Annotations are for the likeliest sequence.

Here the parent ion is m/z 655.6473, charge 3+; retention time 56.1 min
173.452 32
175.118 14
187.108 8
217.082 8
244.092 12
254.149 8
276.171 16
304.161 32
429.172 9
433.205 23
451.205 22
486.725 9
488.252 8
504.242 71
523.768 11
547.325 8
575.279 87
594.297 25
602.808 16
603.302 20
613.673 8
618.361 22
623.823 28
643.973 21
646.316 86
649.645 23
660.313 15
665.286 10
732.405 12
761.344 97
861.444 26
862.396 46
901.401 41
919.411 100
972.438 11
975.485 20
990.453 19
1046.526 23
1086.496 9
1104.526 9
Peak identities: y1 175.12, TD internal 217.08, EN internal 244.09, b2 276.17, y2 304.16, y3 433.21, y9-H2O++ 451.21, y10-H2O++ 486.73, b10++ 488.25, y4 504.24, b11++ 523.77, b5 547.33, y5 575.28, b13++ 602.81, b6 618.36, y6 646.32, parent-H2O+++ 649.65, b14++ 660.31, y14-H2O++ 665.29, b8 732.41, y7 761.34, b9 861.44, y8 862.40, y9-H2O 901.40, y9 919.41, y10-H2O 972.44, b10 975.49, y10 990.45, b11 1046.53
Sequence: FKGTLAGGENAGTDAAAEER
Posterior probability: 99%
Modifications: none; Formula: C81H129N25O32; Precursor error: -1.8 ppm; Intensity explained: 83%; Backbone bonds with an ion: 15 of 19; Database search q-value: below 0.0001; Precursor neutral mass: 1963.920 Da; Stretches of unproven order: F1-K2, G3-L5

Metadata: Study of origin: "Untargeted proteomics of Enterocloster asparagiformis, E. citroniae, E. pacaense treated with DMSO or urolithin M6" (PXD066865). The digesting enzyme was trypsin. Instrument: Orbitrap Fusion.